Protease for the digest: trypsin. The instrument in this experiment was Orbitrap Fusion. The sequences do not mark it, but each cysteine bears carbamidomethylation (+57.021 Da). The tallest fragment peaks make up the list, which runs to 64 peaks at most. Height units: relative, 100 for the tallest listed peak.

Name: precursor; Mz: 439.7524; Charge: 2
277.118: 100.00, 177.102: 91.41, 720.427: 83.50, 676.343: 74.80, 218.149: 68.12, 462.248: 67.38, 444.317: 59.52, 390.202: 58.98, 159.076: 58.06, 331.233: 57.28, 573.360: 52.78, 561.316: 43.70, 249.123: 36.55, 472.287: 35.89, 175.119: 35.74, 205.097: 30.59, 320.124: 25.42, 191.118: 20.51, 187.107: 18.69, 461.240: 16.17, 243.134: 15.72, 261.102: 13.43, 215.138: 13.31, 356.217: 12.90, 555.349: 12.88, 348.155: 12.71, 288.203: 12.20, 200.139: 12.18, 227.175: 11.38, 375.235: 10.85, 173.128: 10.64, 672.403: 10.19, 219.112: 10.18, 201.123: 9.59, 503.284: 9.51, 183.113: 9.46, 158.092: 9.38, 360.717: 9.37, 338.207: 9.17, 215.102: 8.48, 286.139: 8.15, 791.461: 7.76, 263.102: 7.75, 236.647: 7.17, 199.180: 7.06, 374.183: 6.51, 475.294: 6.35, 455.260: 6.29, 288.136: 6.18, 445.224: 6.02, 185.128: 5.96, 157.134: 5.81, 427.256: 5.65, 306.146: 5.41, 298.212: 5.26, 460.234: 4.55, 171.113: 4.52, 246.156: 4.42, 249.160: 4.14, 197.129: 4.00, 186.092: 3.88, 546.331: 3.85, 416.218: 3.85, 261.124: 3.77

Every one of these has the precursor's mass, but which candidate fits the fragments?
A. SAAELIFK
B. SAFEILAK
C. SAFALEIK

Which one? B, SAFEILAK.

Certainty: very high
Assignments: 159.076: b2, 200.139: y2-H2O, 201.123: y2-NH3, 218.149: y2, 288.136: b3-H2O, 298.212: internal ILA, 306.146: b3, 331.233: y3, 338.207: internal EIL-H2O, 348.155: internal AFE, 356.217: internal EIL, 360.717: y6²⁺, 390.202: internal FEI, 427.256: internal EILA, 444.317: y4, 461.240: internal AFEI, 503.284: internal FEIL, 555.349: y5-H2O, 573.360: y5, 720.427: y6, 791.461: y7